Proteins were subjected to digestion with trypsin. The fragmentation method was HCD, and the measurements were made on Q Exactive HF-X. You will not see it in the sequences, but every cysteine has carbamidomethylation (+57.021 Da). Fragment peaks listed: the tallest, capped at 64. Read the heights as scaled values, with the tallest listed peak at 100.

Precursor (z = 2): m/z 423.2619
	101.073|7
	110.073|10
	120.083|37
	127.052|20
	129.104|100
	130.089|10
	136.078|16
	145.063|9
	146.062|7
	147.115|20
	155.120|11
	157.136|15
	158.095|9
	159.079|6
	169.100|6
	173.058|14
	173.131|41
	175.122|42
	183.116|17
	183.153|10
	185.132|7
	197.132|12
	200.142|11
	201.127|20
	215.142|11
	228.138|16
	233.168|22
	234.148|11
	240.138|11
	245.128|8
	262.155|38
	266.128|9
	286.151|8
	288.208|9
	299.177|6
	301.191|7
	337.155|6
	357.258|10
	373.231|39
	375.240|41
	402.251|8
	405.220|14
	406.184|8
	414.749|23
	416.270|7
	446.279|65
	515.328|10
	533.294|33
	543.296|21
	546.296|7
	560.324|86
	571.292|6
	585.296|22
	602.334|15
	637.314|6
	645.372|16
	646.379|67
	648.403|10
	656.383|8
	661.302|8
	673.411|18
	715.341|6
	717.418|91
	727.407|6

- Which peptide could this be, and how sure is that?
  KAIMNLR (99%)

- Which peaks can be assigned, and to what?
  * 175.12 = y1
* 288.21 = y2
* 402.25 = y3
* 533.29 = y4
* 646.38 = y5
* 717.42 = y6
* 200.14 = b2
* 158.10 = y1-17
* 183.12 = b2-17
* 414.75 = prec-17(2+)

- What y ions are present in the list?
  y1, y2, y3, y4, y5 and y6.

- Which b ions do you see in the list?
  b2.

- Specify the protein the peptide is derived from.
  Thymidine kinase (tdk, A0A1D2LST0, Brochothrix thermosphacta), residues 149 to 155.

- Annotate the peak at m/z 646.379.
  The peak at m/z 646.379 is assigned to y5, which represents the last 5 residues (IMNLR), charge 1+.